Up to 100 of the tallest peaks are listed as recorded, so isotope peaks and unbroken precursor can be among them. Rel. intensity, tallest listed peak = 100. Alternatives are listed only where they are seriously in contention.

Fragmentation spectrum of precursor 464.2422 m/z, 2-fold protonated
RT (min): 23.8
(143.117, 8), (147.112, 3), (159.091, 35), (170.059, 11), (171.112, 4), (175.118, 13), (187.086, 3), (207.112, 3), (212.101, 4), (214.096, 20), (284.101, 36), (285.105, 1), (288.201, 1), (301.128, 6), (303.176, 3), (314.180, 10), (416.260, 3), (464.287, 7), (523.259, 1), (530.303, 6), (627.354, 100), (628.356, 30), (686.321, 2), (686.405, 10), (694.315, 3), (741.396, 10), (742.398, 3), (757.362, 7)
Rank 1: WNPNIQR (low); WNPNLQR (low)
Leucine and isoleucine cannot be told apart here.
Neutral mass: 926.470 Da
Annotation, taking the likeliest candidate: 175.118: y1+, 303.176: y2+, 416.260: y3+, 530.303: y4+, 627.354: y5+, 314.180: y5++, 741.396: y6+, 301.128: b2+, 284.101: b2-NH3+, 212.101: NP internal, 159.091: immonium W, 285.105: b2-NH3+ isotope, 628.356: y5+ isotope, 742.398: y6+ isotope

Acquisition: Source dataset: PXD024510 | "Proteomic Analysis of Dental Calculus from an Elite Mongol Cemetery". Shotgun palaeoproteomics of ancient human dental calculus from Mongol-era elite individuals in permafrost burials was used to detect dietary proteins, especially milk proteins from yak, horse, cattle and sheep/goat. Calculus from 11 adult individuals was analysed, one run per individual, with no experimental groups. Recorded for this sample: organism: Homo sapiens; material: dental calculus (archaeological); extract: SP3 protein extraction, trypsin digest. Peptides were produced with trypsin as the protease.